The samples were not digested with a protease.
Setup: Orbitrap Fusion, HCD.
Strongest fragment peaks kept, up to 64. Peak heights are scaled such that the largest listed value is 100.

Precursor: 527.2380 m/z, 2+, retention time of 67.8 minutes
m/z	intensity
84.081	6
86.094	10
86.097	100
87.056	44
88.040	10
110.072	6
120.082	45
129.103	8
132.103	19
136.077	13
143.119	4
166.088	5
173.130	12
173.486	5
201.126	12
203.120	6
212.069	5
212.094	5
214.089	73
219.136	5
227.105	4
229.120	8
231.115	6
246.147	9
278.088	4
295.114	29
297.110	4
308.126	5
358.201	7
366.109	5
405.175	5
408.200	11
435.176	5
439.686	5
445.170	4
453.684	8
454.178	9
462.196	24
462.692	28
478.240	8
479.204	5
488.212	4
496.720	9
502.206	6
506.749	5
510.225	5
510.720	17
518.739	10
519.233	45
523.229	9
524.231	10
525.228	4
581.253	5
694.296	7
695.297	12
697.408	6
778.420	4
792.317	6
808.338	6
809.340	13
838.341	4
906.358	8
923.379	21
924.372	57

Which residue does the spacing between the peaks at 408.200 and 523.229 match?
Observed difference: 115.029. Matching residue: aspartate (D). Residue mass: 115.027.

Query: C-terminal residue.
The residue is leucine or isoleucine (L/I).

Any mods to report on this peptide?
Yes. What should be reported: oxidation on M2.

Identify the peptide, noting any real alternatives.
* FM[+15.9949]LDGNNNL (prob. 99%)

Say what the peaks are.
{"132.103": "y1", "246.147": "y2", "295.114": "b2", "408.200": "b3", "523.229": "b4", "694.296": "b6", "808.338": "b7", "229.120": "y2-17", "231.115": "b2-64", "86.097": "immonium L/I", "87.056": "immonium N", "88.040": "immonium D", "120.082": "immonium F"}

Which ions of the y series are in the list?
y1 and y2.